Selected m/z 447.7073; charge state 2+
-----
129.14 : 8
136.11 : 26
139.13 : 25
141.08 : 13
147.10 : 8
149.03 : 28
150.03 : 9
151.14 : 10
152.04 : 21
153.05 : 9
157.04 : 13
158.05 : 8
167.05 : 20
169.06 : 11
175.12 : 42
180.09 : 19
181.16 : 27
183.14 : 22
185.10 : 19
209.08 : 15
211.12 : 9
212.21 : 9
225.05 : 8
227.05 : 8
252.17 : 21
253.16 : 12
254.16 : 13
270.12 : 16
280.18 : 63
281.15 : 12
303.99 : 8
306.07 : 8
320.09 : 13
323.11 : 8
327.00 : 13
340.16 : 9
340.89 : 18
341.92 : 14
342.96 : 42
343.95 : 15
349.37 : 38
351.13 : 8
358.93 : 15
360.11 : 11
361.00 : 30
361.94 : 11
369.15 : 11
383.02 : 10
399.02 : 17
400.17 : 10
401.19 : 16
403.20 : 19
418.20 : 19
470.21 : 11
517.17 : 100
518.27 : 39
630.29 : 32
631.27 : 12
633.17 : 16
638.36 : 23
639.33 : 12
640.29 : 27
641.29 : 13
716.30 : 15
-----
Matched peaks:
y1: 175.12
y2: 303.99
y3: 418.20
y4: 517.17
y5: 630.29
y1-H2O: 157.04
y3-NH3: 401.19
b2-H3PO4: 167.05
b3-H3PO4: 280.18
y4 M+1: 518.27
y5 M+1: 631.27
Assignment: S[Phospho]PIVNER
Chance of being right: 0.90
Alternatives: none found
Elemental formula: C34H60N11O15P
Theoretical neutral mass: 893.4008 Da
Mass error: -0.8 ppm
Share of listed intensity explained: 31%
Cleavages seen: 5 of 6
Measured neutral mass: 893.400 Da

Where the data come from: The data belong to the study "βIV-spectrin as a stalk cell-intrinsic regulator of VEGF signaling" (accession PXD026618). The origin of the sample is Mus musculus. Conditions of this sample: material: endothelial cells; extract: phosphopeptide enrichment, TiO2. Instrument: Orbitrap Fusion Lumos. Fragment masses are of low resolution, good to about 0.5 m/z.